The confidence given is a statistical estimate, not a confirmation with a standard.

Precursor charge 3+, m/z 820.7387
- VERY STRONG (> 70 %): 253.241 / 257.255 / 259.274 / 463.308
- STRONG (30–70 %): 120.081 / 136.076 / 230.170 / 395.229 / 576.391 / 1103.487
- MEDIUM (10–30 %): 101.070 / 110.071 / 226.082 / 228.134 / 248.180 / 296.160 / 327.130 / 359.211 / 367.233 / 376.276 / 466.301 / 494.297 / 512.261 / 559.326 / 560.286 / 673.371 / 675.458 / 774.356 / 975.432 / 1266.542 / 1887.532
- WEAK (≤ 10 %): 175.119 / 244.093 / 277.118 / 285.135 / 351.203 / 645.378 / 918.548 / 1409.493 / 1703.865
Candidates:
- INFHFDSNQYFENEVISK(tmt) - 99%
Error: -0.7 ppm; Backbone bonds with an ion: 11 of 17; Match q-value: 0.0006; Residues whose order the peaks leave open: I1-N2, F3-H4, F5-D6, S7-N8, F11-E12, N13-E14
Identified fragments: 376.276 = y1, 463.308 = y2, 576.391 = y3, 675.458 = y4, 918.548 = y6, 228.134 = b2, 512.261 = b4, 774.356 = b6, 975.432 = b8, 1103.487 = b9, 1266.542 = b10, 226.082 = int EN-H2O, 244.093 = int EN, 277.118 = int FE, 285.135 = int FH, 101.070 = Imm-Q, 110.071 = Imm-H, 120.081 = Imm-F, 136.076 = Imm-Y, 230.170 = intact tag

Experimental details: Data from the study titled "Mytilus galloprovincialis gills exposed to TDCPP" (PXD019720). Origin (species): Mytilus galloprovincialis. Proteins were subjected to digestion with trypsin. MS/MS acquired on LTQ Orbitrap Elite.